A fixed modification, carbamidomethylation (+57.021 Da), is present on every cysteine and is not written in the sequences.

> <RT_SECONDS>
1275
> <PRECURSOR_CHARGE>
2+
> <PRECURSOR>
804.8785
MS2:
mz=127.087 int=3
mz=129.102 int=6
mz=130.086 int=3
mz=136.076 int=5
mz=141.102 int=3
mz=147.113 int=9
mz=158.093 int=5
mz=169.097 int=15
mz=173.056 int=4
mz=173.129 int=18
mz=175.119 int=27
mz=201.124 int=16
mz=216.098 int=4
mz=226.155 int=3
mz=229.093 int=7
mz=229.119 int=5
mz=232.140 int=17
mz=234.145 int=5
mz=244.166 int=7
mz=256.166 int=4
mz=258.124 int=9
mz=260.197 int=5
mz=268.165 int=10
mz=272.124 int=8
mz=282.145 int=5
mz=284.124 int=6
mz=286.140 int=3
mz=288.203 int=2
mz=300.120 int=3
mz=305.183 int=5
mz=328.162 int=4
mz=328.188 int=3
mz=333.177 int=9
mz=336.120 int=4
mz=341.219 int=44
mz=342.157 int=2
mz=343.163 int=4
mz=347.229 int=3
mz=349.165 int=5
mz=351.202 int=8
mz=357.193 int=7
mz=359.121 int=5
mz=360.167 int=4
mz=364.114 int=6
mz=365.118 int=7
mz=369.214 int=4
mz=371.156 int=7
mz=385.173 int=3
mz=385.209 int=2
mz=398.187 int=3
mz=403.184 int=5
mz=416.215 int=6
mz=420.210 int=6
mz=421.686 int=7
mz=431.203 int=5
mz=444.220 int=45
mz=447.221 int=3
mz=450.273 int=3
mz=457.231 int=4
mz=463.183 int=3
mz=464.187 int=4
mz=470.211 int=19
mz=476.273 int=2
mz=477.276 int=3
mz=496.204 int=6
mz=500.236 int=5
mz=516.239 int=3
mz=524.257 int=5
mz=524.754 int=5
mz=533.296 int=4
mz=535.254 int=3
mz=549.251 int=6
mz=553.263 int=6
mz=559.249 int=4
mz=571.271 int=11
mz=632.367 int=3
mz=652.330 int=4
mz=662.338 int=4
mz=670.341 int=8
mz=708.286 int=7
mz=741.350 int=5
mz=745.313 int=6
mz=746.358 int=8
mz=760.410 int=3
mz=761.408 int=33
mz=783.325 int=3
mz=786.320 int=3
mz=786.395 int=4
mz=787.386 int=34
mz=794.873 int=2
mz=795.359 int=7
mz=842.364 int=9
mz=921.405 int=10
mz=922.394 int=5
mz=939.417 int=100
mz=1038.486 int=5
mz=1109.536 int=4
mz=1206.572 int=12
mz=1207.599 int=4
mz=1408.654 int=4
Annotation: 939.417 y9 | 444.220 y4 | 175.119 y1 | 470.211 y9^2+ | 173.129 a2 | 232.140 y2 | 201.124 b2 | 169.097 internal PA | 1206.572 y12 | 571.271 b6 | 268.165 internal PAV | 921.405 y9-18 | 842.364 y8 | 670.341 b7 | 351.202 internal VPPG | 371.156 internal SDPA | 421.686 y8^2+ | 496.204 internal PPGED | 553.263 b6-18 | 745.313 y7 | 284.124 internal DPA | 403.184 b4 | 500.236 b5 | 1038.486 y10 | 922.394 y9-17 | 158.093 y1-17 | 652.330 b7-18 | 173.056 internal DG | 559.249 y5 | 300.120 internal SDP | 385.173 b4-18 | 141.102 internal PA-28
Plausible peptides:
1. TVSDPAVPPGEDPDGR (confidence 99%)
Modifications: none | Elemental formula: C67H105N19O27 | Share of listed intensity explained: 50% | From protein: Valine--tRNA ligase (VARS1, P26640) | Protein positions: 737-752

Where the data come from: Organism of origin: Homo sapiens. Experimental condition: clinical group: histologically normal; time: adult; material: monocytes; extract: basic reversed-phase peptide fractionation; method: basic reversed-phase fractionation, LTQ Orbitrap Elite; fraction: 08. Peptides were fragmented with HCD.